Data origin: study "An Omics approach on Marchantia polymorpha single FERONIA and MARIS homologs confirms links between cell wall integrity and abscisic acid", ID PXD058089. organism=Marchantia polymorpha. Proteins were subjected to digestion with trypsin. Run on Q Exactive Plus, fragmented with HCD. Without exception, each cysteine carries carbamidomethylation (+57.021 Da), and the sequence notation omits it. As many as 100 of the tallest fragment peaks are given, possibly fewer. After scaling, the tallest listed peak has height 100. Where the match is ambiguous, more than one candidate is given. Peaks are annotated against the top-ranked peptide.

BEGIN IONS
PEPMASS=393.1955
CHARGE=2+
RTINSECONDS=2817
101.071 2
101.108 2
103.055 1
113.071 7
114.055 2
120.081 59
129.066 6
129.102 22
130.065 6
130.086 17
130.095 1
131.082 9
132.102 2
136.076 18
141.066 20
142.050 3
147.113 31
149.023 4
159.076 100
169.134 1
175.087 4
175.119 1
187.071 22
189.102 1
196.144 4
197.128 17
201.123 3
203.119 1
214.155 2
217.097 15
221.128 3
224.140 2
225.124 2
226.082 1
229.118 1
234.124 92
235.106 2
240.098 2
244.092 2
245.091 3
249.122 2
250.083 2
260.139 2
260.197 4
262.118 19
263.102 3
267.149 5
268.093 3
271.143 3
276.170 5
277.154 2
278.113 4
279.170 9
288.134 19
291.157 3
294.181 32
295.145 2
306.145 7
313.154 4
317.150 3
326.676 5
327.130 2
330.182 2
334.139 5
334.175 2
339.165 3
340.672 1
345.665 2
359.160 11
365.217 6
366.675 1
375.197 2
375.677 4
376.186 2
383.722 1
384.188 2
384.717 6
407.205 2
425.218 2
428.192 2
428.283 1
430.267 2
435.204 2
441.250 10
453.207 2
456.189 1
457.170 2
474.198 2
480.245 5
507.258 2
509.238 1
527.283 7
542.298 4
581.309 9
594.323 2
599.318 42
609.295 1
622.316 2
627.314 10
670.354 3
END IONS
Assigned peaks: 147.113 (y1+ +K) | 294.181 (y2+ +F) | 441.250 (y3+ +F) | 542.298 (y4+ +T) | 599.318 (y5+ +G) | 670.354 (y6+ +A) | 187.071 (b2+ +DA) | 244.092 (b3+ +G) | 129.102 (y1-H2O+) | 130.086 (y1-NH3+) | 276.170 (y2-H2O+) | 277.154 (y2-NH3+) | 581.309 (y5-H2O+) | 291.157 (y5-H2O++) | 326.676 (y6-H2O++) | 226.082 (b3-H2O+) | 327.130 (b4-H2O+) | 474.198 (b5-H2O+) | 159.076 (a2+) | 384.188 (prec-H2O++) | 101.071 (internal-AG-CO) | 129.066 (internal-AG) | 221.128 (internal-TF-CO) | 249.122 (internal-TF) | 267.149 (internal-FF-CO) | 288.134 (internal-GTF-H2O) | 295.145 (internal-FF) | 306.145 (internal-GTF) | 101.108 (Imm-K) | 120.081 (Imm-F)
Peptide candidates: {"DAGTFFK": "almost certain"}
Modified residues: none
Chemical formula: C37H52N8O11
Intensity explained: 53%
Bond coverage: 6 of 6
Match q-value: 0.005
Precursor neutral mass: 784.376 Da
Stretches of unproven order: none